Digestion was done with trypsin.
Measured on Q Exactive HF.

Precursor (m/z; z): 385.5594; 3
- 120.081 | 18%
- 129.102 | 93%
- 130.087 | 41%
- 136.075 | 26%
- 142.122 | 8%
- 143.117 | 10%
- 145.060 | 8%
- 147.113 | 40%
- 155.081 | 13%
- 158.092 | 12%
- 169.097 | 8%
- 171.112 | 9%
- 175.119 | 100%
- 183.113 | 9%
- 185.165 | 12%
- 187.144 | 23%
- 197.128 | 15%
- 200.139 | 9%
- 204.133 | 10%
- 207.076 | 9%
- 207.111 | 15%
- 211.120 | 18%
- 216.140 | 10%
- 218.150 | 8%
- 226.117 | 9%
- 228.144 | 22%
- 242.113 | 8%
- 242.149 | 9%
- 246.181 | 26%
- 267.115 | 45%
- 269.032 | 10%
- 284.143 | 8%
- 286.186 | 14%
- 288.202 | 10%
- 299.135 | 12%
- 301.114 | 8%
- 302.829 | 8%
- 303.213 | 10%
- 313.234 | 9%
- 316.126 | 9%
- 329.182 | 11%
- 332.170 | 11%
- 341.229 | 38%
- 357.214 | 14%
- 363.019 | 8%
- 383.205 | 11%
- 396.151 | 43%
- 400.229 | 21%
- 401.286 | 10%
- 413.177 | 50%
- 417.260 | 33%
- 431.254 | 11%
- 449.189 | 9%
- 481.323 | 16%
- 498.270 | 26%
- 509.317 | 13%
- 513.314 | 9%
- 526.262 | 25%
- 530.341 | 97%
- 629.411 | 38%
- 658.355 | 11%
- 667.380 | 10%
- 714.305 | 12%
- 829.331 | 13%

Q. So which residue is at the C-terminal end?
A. It is arginine (R).

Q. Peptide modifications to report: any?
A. No, nothing to report.

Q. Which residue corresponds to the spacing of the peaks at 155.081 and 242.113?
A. Gap 87.032: serine (S), residue mass 87.032.

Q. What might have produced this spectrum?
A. PGSGNIVINKR
Estimated confidence: 0.99
Competing matches: none in contention

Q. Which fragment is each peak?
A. b2 = 155.081, y1-NH3 = 158.092, y1 = 175.119, b3 = 242.113, y2-NH3 = 286.186, b4 = 299.135, y2 = 303.213, int GSGN = 316.126, b5-NH3 = 396.151, y3-NH3 = 400.229, b5 = 413.177, y3 = 417.260, a6 = 498.270, y4-NH3 = 513.314, b6 = 526.262, y4 = 530.341, y5 = 629.411

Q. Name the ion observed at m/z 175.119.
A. It is y1 at m/z 175.119: the last residue (R), charge 1+.

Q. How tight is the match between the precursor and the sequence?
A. A theoretical m/z of 385.5595 puts the error at -0.3 ppm.